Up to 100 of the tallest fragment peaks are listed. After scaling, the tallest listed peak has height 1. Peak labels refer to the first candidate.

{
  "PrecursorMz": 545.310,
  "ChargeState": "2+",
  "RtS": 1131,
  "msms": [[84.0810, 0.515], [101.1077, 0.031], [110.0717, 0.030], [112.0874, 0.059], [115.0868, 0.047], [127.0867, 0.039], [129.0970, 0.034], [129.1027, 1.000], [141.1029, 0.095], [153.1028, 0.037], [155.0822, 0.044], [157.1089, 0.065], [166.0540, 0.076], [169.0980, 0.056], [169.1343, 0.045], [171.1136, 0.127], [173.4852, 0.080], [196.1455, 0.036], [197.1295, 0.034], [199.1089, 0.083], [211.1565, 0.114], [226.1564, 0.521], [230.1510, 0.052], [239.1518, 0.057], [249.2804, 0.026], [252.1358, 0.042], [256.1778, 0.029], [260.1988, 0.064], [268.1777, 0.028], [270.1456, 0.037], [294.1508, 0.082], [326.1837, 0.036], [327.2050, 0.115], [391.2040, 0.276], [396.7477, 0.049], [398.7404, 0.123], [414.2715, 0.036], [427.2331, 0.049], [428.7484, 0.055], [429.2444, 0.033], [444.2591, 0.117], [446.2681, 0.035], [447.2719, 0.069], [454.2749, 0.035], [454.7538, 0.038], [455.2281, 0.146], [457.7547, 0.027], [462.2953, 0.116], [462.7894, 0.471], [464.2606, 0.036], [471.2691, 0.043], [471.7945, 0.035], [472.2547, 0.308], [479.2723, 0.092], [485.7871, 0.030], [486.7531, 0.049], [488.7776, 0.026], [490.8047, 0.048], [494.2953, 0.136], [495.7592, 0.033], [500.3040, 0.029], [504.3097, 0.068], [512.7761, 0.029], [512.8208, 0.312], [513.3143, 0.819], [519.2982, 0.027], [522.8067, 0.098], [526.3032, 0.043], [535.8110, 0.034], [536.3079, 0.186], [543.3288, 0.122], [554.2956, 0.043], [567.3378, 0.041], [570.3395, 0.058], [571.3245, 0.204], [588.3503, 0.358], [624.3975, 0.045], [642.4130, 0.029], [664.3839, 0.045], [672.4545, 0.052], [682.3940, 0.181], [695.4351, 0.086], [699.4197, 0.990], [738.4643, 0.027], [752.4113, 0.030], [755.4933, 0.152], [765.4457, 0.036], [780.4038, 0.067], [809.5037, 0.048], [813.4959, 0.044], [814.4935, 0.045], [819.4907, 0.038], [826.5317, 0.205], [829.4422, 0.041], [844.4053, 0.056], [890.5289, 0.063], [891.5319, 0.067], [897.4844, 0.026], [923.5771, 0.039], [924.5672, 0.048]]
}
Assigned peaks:
* 166.0540 = y1+ +M(+15.99)
* 294.1508 = y2+ +K
* 391.2040 = y3+ +P
* 519.2982 = y4+ +K
* 256.1778 = b2+ +RV
* 472.2547 = b4+ +SE
* 571.3245 = b5+ +V
* 699.4197 = b6+ +K
* 398.7404 = b7++ +P
* 924.5672 = b8+ +K
* 462.7894 = b8++
* 230.1510 = y2-CH4SO+
* 327.2050 = y3-CH4SO+
* 239.1518 = b2-NH3+
* 326.1837 = b3-NH3+
* 455.2281 = b4-NH3+
* 554.2956 = b5-NH3+
* 682.3940 = b6-NH3+
* 454.2749 = b8-NH3++
* 444.2591 = a4+
* 543.3288 = a5+
* 513.3143 = p-CH4SO++
* 536.3079 = p-H2O++
* 84.0810 = imm K-NH3
* 101.1077 = imm K
* 112.0874 = imm R-NH3
Sequence: RVSEVKPKM(+15.99)
Probability: 99%
Close rivals: nothing close
Formula: C46H84N14O14S
Bonds covered: 6 of 8
Source protein: DNA replication licensing factor MCM7 (MCM7, P33993)
Residues: 169-177
Measured neutral mass: 1088.605 Da
Order not fixed by the main ion series: R1-V2, S3-E4

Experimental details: The biological material was derived from Homo sapiens. Sample conditions: run type: fraction series; strain: SK-N-MC expressing HLA-A*02:01; material: cells; health: Ewing sarcoma; treatment: interferon gamma; dose: 100 IU/mL; time: 24 h; extract: HLA class I peptides (bb7.2 immunoprecipitation); fraction: 10. No protease was used to prepare these peptides. Spectra were acquired by HCD fragmentation; the instrument was Orbitrap Fusion.